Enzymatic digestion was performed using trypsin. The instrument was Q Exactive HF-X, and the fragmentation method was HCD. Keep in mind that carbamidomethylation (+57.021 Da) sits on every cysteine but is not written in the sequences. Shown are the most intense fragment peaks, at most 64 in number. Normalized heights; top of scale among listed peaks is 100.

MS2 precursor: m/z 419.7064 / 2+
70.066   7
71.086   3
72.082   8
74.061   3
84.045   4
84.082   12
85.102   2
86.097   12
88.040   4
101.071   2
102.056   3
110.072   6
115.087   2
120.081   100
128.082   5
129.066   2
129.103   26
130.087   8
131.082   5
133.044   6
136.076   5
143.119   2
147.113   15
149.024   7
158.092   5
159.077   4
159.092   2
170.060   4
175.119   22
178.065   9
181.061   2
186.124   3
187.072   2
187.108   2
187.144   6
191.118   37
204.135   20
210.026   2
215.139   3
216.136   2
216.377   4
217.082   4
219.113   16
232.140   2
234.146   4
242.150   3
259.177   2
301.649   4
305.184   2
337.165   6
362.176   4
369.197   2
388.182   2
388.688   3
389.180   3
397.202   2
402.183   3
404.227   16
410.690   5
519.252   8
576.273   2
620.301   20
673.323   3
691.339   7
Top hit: FATDTQR
How sure: 98%
Precursor error: +0.2 ppm
Bonds covered: 5 of 6
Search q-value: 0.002
Termini: one end was not made by the enzyme
What each peak is:
70.066   7 [none]
71.086   3 [none]
72.082   8 [none]
74.061   3 [T immonium]
84.045   4 [Q-NH3 immonium]
84.082   12 [none]
85.102   2 [none]
86.097   12 [none]
88.040   4 [D immonium]
101.071   2 [Q immonium]
102.056   3 [none]
110.072   6 [none]
115.087   2 [none]
120.081   100 [F immonium]
128.082   5 [none]
129.066   2 [none]
129.103   26 [none]
130.087   8 [none]
131.082   5 [none]
133.044   6 [none]
136.076   5 [none]
143.119   2 [none]
147.113   15 [none]
149.024   7 [none]
158.092   5 [y1-NH3]
159.077   4 [none]
159.092   2 [none]
170.060   4 [none]
175.119   22 [y1]
178.065   9 [none]
181.061   2 [none]
186.124   3 [none]
187.072   2 [none]
187.108   2 [none]
187.144   6 [none]
191.118   37 [a2]
204.135   20 [none]
210.026   2 [none]
215.139   3 [none]
216.136   2 [none]
216.377   4 [none]
217.082   4 [internal TD]
219.113   16 [b2]
232.140   2 [none]
234.146   4 [none]
242.150   3 [none]
259.177   2 [none]
301.649   4 [y5-H2O(2+)]
305.184   2 [none]
337.165   6 [y6-H2O(2+)]
362.176   4 [none]
369.197   2 [none]
388.182   2 [none]
388.688   3 [none]
389.180   3 [none]
397.202   2 [none]
402.183   3 [none]
404.227   16 [y3]
410.690   5 [none]
519.252   8 [y4]
576.273   2 [none]
620.301   20 [y5]
673.323   3 [y6-H2O]
691.339   7 [y6]